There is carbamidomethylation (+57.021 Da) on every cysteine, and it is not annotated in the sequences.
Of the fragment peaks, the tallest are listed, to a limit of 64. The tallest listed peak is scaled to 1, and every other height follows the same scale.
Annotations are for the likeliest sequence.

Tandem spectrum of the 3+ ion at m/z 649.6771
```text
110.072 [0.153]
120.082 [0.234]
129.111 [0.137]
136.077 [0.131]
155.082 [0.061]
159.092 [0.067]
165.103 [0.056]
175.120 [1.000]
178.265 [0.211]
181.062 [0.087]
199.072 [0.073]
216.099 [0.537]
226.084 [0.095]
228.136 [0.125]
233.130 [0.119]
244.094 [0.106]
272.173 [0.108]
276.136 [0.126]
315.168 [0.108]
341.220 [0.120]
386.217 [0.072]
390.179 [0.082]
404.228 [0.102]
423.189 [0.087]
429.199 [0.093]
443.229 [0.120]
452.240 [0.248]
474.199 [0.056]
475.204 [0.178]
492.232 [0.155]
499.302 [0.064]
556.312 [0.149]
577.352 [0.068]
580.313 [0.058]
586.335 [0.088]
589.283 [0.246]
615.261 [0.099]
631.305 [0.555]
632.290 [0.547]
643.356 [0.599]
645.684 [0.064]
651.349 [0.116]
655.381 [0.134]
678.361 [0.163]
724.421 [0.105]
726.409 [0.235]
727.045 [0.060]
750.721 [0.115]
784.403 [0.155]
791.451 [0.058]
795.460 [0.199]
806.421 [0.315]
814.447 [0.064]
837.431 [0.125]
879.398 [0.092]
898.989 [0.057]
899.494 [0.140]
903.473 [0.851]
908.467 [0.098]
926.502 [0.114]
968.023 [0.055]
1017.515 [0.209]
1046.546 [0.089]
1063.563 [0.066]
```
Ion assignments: {"120.082": "immonium F", "136.077": "immonium Y", "175.120": "y1", "199.072": "b2-17", "216.099": "b2", "228.136": "QV internal", "272.173": "y2", "276.136": "FQ internal", "315.168": "b3", "341.220": "VQI internal", "386.217": "y3", "390.179": "FQN internal", "443.229": "b4", "452.240": "y8^2+", "499.302": "y4", "556.312": "b5", "586.335": "y5", "643.356": "y6", "655.381": "b6", "806.421": "y7", "903.473": "y8", "1017.515": "y9"}
Likeliest peptide: SQVQIVFQNPYGSLNPR
Assignment confidence: firm
Error: +4.3 ppm; Explained intensity: 50%; Bond coverage: 14 of 16; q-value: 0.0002; Protein match: Dipeptide ABC transporter, ATP-binding protein (dppFch1, Q2KC82); Protein positions: 88-104; Neutral mass: 1946.009 Da

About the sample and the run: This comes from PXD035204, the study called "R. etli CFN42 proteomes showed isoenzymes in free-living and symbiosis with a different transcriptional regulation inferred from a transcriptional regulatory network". Sample species: Rhizobium etli CFN 42. Sample conditions: strain: CFN42; material: bacteroids from root nodules; setting: symbiosis with Phaseolus vulgaris; time: 18 days post-inoculation. Protease used: trypsin. The peptide ions were fragmented by HCD; the mass spectrometer was LTQ.